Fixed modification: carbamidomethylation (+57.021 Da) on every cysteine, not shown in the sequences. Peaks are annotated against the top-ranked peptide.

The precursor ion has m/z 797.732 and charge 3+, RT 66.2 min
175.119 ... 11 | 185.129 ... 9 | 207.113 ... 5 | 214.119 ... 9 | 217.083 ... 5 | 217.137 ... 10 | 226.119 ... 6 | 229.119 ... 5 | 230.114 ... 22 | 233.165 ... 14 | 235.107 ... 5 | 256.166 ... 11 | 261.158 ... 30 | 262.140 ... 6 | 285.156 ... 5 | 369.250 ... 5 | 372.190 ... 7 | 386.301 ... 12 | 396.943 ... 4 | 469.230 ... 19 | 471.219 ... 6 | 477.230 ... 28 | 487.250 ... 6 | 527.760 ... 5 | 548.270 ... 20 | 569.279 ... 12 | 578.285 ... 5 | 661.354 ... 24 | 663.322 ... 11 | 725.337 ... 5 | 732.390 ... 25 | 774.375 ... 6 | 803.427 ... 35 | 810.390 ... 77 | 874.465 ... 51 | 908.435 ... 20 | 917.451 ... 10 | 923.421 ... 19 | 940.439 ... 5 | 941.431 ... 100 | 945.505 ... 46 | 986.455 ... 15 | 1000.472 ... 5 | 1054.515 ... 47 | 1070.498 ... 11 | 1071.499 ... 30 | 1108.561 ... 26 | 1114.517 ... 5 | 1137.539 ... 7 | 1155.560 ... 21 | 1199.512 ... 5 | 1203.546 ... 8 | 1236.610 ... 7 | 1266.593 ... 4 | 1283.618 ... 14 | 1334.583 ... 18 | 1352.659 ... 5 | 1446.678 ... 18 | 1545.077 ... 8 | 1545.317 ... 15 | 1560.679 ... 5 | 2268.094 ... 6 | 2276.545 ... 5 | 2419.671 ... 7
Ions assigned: 261.158 is y2 +NK, 477.230 is y4 +SE, 548.270 is y5 +A, 661.354 is y6 +L, 732.390 is y7 +A, 803.427 is y8 +A, 874.465 is y9 +A, 945.505 is y10 +A, 1108.561 is y11 +Y, 1236.610 is y12 +Q, 663.322 is b7, 810.390 is b8 +F, 941.431 is b9 +M, 471.219 is b9^2, 1054.515 is b10 +I, 527.760 is b10^2, 1155.560 is b11 +T, 578.285 is b11^2, 1283.618 is b12 +Q, 1446.678 is b13 +Y, 372.190 is y3-H2O, 230.114 is y4-H2O^2, 923.421 is b9-H2O, 1137.539 is b11-H2O, 569.279 is b11-H2O^2, 1266.593 is b12-NH3, 1114.517 is b22-NH3^2, 185.129 is int(AL), 207.113 is int(YA-CO), 214.119 is int(AAA), 217.083 is int(SE), 235.107 is int(YA), 256.166 is int(AAL), 285.156 is int(GLN)
Candidate: HPGLNSGFMITQYAAAALASENK
Assignment confidence: 0.99
PTMs: none; Formula: C105H163N29O33S; Explained intensity: 72%; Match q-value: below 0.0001; From protein: Histidine ammonia-lyase (hutH, A0AAE6M7T2); Position in protein: 371-393; Neutral mass: 2390.174 Da

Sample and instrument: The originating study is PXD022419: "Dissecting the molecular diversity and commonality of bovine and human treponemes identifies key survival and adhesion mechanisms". Sample conditions: organism: Treponema phagedenis; material: cell pellet. Proteolytic enzyme: trypsin. MS used: Q Exactive.